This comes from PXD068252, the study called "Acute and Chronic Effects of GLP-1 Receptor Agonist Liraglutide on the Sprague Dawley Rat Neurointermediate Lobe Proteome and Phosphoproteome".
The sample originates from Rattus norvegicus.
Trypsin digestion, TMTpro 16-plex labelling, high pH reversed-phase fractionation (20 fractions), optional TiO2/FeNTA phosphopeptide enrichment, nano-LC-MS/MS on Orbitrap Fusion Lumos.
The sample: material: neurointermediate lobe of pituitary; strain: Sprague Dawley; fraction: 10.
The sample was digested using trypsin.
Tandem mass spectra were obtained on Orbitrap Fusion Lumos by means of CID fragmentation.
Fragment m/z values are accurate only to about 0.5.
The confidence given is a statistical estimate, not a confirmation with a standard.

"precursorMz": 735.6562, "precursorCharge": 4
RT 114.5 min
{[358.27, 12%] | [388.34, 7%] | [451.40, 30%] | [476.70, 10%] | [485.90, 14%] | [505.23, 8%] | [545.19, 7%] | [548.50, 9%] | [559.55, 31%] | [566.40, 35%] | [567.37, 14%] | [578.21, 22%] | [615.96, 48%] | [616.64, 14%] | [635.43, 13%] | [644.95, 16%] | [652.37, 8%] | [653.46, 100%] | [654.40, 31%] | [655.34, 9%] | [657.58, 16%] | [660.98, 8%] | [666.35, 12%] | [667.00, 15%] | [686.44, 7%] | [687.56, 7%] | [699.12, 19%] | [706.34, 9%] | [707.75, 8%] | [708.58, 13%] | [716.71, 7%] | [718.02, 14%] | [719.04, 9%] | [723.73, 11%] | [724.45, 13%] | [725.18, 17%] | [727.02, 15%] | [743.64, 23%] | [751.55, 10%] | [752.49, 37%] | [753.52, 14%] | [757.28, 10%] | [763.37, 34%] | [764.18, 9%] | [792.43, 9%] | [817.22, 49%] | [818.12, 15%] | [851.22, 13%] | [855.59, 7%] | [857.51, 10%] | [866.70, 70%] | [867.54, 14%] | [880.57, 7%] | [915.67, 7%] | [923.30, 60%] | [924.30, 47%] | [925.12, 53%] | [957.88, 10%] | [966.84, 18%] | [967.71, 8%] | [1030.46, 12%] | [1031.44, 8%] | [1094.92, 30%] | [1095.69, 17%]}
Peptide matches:
1) (+304.21)-HINDSVFLTTAEVISQQVSDK(+304.21) (99%)
Chemical formula: C117[13C]14H213N29[15N]4O42 | Error: +2.0 ppm | Intensity explained: 54% | Backbone bonds with an ion: 12 of 20 | Protein's organism: Rattus norvegicus | Neutral mass: 2938.596 Da | Order taken from the database: H1-V6, T9-E12
Peak assignments:
y1 451.40
y2 566.40
y3 653.46
y4 752.49
y5 880.57
y7 1095.69
y13++ 855.59
b6++ 485.90
b7++ 559.55
b8++ 615.96
b12++ 817.22
b13++ 866.70
b14++ 923.30
b15++ 966.84
b17++ 1094.92
y3-H2O 635.43
b3-NH3 652.37
b11-H2O++ 743.64
b13-H2O++ 857.51
y2 iso1 567.37
y3 iso1 654.40
y4 iso1 753.52